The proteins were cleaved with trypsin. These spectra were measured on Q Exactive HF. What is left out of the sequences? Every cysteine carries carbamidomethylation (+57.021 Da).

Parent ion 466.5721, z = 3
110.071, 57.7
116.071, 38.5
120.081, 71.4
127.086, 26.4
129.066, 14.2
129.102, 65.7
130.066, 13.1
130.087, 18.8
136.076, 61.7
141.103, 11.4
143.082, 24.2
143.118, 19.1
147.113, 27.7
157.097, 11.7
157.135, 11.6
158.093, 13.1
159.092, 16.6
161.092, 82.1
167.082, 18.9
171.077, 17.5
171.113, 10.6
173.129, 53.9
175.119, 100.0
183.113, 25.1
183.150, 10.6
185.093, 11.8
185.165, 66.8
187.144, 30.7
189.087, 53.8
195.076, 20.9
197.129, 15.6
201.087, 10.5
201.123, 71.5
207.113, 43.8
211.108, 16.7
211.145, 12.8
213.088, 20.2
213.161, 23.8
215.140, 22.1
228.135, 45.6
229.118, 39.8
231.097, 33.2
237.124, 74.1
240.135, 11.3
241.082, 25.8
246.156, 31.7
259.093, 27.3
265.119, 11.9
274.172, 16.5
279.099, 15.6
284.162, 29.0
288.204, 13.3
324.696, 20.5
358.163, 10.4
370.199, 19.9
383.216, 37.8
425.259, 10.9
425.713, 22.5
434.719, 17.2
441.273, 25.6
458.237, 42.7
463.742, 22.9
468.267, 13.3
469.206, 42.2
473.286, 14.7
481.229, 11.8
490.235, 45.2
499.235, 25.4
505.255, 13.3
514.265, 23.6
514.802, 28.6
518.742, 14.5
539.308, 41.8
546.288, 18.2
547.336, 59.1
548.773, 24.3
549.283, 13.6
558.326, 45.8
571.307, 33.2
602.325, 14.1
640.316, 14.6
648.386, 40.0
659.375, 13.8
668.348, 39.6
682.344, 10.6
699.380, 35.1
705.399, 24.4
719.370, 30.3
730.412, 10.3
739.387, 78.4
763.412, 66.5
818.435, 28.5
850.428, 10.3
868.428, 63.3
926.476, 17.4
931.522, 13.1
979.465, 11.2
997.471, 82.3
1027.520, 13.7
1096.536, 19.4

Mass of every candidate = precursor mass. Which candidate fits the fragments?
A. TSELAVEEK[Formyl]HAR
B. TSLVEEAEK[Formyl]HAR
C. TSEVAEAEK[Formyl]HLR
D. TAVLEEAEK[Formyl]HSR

It is B, TSLVEEAEK[Formyl]HAR.

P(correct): 0.90
Fragment annotation: 110.071 (imm. H) | 158.093 (y1-NH3) | 161.092 (a2) | 171.077 (b2-H2O) | 175.119 (y1) | 189.087 (b2) | 246.156 (y2) | 274.172 (a3) | 284.162 (b3-H2O) | 358.163 (int. VEE) | 370.199 (y6 2+) | 383.216 (y3) | 425.713 (y7-H2O 2+) | 434.719 (y7 2+) | 490.235 (y8-H2O 2+) | 499.235 (y8 2+) | 539.308 (y4) | 548.773 (y9 2+) | 640.316 (y11-NH3 2+) | 668.348 (y5) | 739.387 (y6) | 850.428 (y7-H2O) | 868.428 (y7) | 979.465 (y8-H2O) | 997.471 (y8) | 1096.536 (y9)